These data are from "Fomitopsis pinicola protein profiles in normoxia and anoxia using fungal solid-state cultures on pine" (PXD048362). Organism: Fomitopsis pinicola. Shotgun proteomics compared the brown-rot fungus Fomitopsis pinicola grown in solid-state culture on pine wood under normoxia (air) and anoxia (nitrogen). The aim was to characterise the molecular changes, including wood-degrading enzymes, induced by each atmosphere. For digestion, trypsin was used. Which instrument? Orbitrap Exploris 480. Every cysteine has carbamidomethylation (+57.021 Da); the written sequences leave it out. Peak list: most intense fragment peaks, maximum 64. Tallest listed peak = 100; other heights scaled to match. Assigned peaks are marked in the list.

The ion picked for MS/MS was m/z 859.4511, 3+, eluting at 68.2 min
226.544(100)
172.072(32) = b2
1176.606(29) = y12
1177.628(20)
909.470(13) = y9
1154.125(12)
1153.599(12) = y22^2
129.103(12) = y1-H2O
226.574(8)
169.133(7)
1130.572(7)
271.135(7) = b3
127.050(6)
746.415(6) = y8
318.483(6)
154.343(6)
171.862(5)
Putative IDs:
1) GNVPVNAYQETKVPGIYALGDVSGK (weak)
Measured neutral mass: 2575.331 Da